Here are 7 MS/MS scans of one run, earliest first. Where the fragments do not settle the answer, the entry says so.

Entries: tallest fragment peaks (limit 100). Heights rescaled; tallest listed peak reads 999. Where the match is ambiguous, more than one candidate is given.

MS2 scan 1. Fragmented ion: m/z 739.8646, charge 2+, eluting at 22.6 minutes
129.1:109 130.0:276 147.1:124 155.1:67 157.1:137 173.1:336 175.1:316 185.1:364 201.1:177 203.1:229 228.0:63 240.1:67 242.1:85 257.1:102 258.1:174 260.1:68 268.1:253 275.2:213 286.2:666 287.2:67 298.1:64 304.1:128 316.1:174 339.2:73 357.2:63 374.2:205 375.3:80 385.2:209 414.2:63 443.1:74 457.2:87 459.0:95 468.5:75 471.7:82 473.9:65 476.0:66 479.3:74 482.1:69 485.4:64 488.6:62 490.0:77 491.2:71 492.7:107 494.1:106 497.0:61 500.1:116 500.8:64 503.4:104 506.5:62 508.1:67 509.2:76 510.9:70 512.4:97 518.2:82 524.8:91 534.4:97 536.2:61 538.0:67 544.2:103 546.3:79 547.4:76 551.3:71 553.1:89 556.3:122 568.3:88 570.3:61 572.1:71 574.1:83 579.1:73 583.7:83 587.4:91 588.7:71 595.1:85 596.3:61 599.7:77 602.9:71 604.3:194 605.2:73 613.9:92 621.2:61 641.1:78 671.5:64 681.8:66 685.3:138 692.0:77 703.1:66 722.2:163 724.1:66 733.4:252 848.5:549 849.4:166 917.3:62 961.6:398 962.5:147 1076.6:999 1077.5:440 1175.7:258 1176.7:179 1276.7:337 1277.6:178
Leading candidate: unidentified

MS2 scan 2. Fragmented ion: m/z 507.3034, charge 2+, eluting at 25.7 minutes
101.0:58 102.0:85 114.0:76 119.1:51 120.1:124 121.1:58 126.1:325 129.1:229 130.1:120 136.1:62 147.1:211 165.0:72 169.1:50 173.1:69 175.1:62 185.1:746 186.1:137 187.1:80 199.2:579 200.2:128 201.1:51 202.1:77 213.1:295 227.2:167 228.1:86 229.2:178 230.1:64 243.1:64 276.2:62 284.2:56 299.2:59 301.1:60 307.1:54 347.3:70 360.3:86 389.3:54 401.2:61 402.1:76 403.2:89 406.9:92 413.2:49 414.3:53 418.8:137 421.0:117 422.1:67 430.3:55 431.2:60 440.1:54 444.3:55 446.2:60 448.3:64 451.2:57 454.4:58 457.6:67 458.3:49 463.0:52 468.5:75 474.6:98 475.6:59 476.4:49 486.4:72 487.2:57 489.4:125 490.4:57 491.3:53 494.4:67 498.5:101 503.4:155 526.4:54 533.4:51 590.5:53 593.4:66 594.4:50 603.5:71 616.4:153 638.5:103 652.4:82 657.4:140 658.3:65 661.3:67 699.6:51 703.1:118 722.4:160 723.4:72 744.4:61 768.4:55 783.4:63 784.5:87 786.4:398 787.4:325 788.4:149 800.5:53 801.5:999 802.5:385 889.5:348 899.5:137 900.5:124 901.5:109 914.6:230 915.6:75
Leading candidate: VLGQINLEK
Conf.: 0.99
Other contenders: none
Molecular formula: C45H80N12O14; Precursor error: +0.5 ppm; Intensity explained: 32%; Bonds covered: 8 of 8; Source protein: Penicillin-binding protein transpeptidase (Ccel_2476, B8I639); Position in protein: 256-264
Matched peaks:
129.1: y1-H2O
147.1: y1
185.1: a2
213.1: b2
276.2: y2
389.3: y3
494.4: b5-NH3
498.5: precursor-H2O++
503.4: y4
616.4: y5
744.4: y6
783.4: y7-H2O
801.5: y7
802.5: y7 isotope
914.6: y8
915.6: y8 isotope

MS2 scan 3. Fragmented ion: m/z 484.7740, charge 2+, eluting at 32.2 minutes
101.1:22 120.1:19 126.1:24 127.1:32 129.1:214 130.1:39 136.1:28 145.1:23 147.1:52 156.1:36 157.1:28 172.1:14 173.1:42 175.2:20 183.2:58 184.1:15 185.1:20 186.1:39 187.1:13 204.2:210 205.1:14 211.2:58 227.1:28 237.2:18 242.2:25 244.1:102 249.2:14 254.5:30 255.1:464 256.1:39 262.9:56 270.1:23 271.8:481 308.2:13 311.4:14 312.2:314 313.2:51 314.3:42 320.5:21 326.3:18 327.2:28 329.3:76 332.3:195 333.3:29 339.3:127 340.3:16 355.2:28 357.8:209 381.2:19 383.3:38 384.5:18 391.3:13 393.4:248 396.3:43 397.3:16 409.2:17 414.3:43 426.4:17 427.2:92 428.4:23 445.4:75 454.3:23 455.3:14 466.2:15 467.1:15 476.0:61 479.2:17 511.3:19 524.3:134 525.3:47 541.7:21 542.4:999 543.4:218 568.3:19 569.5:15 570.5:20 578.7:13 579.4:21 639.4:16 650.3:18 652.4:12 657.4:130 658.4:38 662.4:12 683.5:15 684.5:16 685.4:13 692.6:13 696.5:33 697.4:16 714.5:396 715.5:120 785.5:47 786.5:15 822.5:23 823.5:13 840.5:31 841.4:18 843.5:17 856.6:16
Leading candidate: AGLPVTPEGK
Conf.: 0.45
Other contenders: another sequence or form (0.55)
Matched peaks:
101.1: a2
129.1: b2
147.1: y1
186.1: y2-H2O
204.2: y2
242.2: b3
339.3: b4
840.5: y8
841.4: y8 isotope

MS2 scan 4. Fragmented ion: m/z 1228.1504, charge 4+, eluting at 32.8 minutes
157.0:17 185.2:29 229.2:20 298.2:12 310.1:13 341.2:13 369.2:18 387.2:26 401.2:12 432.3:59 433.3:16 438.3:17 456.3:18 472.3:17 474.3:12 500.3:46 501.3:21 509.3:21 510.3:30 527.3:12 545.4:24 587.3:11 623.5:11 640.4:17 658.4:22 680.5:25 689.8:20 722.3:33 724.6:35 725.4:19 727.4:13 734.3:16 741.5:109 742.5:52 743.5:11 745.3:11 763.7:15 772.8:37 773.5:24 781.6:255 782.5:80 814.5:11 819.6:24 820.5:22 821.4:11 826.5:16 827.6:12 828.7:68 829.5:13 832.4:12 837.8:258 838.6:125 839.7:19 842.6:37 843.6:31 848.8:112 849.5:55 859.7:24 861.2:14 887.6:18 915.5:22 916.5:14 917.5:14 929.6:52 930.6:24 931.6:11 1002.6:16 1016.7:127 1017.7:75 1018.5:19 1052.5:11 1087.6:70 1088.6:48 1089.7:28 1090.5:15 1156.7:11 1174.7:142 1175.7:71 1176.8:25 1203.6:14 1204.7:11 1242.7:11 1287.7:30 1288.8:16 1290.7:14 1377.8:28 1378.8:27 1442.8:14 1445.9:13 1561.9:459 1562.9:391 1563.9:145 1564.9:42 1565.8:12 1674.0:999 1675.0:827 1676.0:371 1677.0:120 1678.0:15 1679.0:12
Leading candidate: no confident match

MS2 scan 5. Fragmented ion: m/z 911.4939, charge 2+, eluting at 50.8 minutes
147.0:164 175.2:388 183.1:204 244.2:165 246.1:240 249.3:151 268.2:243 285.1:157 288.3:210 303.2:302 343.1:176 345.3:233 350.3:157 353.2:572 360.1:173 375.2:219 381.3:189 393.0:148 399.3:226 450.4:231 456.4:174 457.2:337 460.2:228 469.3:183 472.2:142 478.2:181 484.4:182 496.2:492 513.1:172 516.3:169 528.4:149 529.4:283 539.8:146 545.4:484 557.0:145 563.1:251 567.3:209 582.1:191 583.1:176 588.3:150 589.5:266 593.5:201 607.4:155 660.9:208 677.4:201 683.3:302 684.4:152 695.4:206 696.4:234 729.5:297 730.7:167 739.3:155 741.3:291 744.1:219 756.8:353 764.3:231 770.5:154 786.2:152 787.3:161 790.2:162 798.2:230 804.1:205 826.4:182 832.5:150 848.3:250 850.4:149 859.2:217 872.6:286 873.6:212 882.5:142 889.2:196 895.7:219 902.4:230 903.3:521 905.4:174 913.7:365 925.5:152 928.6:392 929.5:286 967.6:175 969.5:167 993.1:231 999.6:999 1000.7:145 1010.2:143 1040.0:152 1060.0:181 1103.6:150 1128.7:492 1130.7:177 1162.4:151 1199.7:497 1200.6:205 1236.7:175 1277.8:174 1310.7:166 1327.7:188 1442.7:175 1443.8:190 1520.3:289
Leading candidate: unknown

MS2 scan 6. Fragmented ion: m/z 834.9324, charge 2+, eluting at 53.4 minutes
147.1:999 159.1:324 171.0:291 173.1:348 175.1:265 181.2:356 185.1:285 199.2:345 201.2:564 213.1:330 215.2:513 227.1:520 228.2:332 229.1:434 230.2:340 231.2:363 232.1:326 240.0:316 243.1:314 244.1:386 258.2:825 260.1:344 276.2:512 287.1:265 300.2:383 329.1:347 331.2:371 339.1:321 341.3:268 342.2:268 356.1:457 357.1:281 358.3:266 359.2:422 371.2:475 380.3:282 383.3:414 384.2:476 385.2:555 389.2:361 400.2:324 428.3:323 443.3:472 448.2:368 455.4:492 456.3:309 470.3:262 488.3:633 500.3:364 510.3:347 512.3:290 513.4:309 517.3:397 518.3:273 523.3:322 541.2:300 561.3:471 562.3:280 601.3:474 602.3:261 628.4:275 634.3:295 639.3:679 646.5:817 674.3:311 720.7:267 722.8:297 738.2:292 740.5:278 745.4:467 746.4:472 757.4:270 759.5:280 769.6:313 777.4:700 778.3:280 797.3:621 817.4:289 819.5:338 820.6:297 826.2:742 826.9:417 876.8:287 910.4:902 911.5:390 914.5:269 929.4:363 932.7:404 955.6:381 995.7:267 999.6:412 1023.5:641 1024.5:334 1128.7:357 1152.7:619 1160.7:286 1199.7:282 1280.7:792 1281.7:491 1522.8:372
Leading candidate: DRTFNYIIEQLEK
Conf.: 0.98
Other contenders: none
Molecular formula: C75H117N19O24; Precursor error: -1.0 ppm; Intensity explained: 27%; Bonds covered: 8 of 12; Source protein: Pyridoxal-5'-phosphate-dependent protein beta subunit (Ccel_0413, B8I5Y0); Position in protein: 50-62
Matched peaks:
147.1: y1
244.1: a2
276.2: y2
380.3: y6++
389.2: y3
512.3: b8++
517.3: y4
628.4: y5-H2O
634.3: b5
646.5: y5
759.5: y6
797.3: b6
826.2: precursor-H2O++
910.4: b7
911.5: b7 isotope
1023.5: b8
1024.5: b8 isotope
1152.7: b9
1280.7: b10
1281.7: b10 isotope
1522.8: b12

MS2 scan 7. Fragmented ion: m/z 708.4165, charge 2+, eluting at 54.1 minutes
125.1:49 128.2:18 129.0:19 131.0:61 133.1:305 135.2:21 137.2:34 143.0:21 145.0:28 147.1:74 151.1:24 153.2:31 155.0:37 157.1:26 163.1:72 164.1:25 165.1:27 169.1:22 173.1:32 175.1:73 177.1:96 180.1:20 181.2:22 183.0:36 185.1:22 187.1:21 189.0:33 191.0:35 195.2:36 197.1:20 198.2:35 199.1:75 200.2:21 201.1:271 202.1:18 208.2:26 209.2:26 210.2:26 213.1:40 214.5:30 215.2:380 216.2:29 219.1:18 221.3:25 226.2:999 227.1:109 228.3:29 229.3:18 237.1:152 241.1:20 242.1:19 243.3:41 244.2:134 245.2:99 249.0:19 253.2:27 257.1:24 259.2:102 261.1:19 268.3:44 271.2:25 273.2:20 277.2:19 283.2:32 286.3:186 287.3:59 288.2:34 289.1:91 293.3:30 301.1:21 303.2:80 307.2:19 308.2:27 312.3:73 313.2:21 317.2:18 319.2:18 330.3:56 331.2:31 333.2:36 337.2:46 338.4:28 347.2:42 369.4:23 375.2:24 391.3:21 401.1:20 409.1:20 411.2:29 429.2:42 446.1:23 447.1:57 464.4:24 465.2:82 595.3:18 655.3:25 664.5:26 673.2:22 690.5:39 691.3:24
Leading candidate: unidentified

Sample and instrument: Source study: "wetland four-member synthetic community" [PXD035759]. Cell pellets lysed in SDS/DTT buffer at 60 °C, TCA/acetone precipitation, filter-aided sample preparation with Trypsin/LysC digestion; 2D-LC-MS/MS, label-free, on an Orbitrap instrument. Sample details: organism: Ruminiclostridium cellulolyticum + Desulfovibrio vulgaris + Methanospirillum hungatei + Methanosaeta concilii; strain: H10 + Hildenborough + JF-1 + GP6; material: cells (quad-culture cell pellet); medium: modified VM medium with 10 g/L cellulose. The proteins were cleaved with trypsin. Instrument = LTQ Orbitrap Elite; fragmentation = HCD. Low-resolution MS/MS; allow 0.5 m/z on fragment masses.